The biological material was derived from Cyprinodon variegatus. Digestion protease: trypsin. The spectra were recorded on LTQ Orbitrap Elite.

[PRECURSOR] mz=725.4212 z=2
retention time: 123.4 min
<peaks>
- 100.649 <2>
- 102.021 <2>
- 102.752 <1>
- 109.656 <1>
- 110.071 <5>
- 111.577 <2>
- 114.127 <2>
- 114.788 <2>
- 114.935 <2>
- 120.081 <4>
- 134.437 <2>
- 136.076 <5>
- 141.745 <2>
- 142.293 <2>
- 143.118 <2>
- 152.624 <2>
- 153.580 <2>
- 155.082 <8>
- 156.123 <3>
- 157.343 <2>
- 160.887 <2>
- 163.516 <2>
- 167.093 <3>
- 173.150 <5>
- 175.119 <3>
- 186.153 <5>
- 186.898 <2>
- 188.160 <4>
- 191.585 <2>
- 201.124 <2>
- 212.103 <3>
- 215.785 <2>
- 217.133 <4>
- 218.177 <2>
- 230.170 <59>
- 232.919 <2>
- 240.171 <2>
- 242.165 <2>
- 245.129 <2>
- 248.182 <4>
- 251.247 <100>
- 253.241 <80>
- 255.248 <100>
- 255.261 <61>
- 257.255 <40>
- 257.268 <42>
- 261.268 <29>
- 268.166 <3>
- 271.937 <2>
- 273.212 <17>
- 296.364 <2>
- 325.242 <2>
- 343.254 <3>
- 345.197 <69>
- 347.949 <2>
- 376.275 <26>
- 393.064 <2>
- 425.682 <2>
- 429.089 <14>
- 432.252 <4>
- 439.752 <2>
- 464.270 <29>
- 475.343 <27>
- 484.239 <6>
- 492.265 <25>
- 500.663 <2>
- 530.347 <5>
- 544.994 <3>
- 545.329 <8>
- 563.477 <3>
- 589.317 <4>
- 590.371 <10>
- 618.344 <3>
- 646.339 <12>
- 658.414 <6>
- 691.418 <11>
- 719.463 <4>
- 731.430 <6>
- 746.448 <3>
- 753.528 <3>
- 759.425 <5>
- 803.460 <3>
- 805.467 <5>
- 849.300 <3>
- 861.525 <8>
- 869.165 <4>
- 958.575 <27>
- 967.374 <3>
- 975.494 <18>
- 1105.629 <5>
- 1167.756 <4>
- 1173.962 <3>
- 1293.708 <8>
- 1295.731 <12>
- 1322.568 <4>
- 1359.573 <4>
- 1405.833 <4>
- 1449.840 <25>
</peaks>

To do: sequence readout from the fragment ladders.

Neutral precursor mass: 1448.828 Da, from m/z 725.4212 at charge 2+.

Beginning at water plus a proton (19.018), read the y ions from the C-terminus:
y1 376.275: +357.257 = K(+229.16)
y2 475.343: +99.068 = V
y3 590.371: +115.028 = D
y4 691.418: +101.047 = T
y6 861.525: +170.107 = possibly A + V, or G + L/I
y7 958.575: +97.050 = P
Delta (MH+ - last y): 491.26 = possibly D + F, or M + M, after taking off the terminal +229.16

b series from the N-terminal end, starting value H+ (1.007):
b1 345.197: +344.190 = D with the terminal +229.16
b2 492.265: +147.068 = F
b3 589.317: +97.052 = P
b4 646.339: +57.022 = G
b5 759.425: +113.086 = L/I
b7 975.494: +216.069 = possibly D + T, or E + S
Interval from the last b ion to the full peptide (MH+ less H2O): 456.33 = possibly K(+229.16) + V

The peptide that matches is (tmt)-DFPGLTDVK(tmt), with a calculated mass of 1448.828 Da. The mass differences alone cannot distinguish L from I.

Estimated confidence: near certain
Ion assignments:
120.081 → immonium F
230.170 → whole tag
268.166 → internal PGL
345.197 → b1
376.275 → y1
464.270 → a2
475.343 → y2
484.239 → internal PGLTD
492.265 → b2
589.317 → b3
590.371 → y3
618.344 → a4
646.339 → b4
691.418 → y4
731.430 → a5
759.425 → b5
861.525 → y6
958.575 → y7
975.494 → b7
1449.840 → parent